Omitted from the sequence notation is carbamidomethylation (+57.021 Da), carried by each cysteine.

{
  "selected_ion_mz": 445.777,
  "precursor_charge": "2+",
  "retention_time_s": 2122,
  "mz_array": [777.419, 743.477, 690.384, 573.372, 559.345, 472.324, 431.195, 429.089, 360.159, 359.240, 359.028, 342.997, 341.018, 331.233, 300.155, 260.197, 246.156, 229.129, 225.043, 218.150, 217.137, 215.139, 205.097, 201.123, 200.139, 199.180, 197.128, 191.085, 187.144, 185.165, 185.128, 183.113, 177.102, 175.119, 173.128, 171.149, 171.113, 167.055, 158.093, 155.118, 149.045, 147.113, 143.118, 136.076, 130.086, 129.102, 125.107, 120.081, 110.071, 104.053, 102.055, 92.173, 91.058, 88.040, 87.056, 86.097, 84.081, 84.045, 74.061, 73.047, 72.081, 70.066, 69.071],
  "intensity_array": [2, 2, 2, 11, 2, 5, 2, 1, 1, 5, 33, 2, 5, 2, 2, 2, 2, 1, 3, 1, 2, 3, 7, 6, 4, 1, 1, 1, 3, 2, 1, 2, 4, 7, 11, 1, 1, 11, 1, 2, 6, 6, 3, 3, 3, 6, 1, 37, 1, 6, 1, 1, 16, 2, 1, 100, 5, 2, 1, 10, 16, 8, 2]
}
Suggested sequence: FGITIIAR
Confidence in the match: confident, 99%
Close rivals: n/a
Intensity explained: 49%; Backbone bonds with an ion: 7 of 7; Protein match: Sulfur carrier protein FdhD (fdhD, B6EKW0); Protein's organism: Aliivibrio salmonicida; Order not fixed by the main ion series: none
Interpreted peaks: imm(T) = 74.061 | imm(L/I) = 86.097 | imm(F) = 120.081 | internal-GI-CO = 143.118 | y1-NH3 = 158.093 | internal-GI = 171.113 | y1 = 175.119 | a2 = 177.102 | internal-IA = 185.128 | internal-IT-CO = 187.144 | internal-IT-H2O = 197.128 | b2 = 205.097 | internal-IT = 215.139 | y2-NH3 = 229.129 | y2 = 246.156 | y3 = 359.240 | y4 = 472.324 | y5 = 573.372 | y7 = 743.477
Further peaks fit a co-eluting peptide: LSMLDAIK [z=2] - y1 = 147.113 | b2 = 201.123 | y2 = 260.197 | y3 = 331.233 | y5 = 559.345 | y6 = 690.384 | y7 = 777.419

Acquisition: Derived from Aliivibrio salmonicida LFI1238. Digested with trypsin. Mass spectrometer Q Exactive, fragmentation HCD.